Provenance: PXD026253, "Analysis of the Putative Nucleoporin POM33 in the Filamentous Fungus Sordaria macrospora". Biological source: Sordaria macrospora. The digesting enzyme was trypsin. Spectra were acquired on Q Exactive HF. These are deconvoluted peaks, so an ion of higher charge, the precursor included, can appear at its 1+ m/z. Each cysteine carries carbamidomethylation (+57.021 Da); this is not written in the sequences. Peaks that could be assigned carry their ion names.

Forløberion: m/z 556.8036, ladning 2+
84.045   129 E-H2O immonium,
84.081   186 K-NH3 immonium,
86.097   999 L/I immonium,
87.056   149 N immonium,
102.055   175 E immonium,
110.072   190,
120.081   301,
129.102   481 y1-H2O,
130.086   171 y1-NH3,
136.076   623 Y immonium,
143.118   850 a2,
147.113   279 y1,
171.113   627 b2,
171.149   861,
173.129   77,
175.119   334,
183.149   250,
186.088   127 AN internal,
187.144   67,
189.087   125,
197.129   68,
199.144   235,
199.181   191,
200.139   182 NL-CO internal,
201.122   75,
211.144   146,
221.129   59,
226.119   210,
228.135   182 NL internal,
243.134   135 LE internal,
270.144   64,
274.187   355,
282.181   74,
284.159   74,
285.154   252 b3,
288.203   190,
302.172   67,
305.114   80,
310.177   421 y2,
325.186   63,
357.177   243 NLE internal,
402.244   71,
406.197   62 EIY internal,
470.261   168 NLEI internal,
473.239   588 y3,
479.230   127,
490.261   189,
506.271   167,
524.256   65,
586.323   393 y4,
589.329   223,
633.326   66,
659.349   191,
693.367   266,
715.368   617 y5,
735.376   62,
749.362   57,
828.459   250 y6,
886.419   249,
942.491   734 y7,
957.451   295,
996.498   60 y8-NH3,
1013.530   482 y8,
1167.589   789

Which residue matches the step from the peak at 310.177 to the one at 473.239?
The match is tyrosine (Y): gap 163.062, residue mass 163.063.

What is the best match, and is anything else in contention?
1. VANLEIYYK (99%)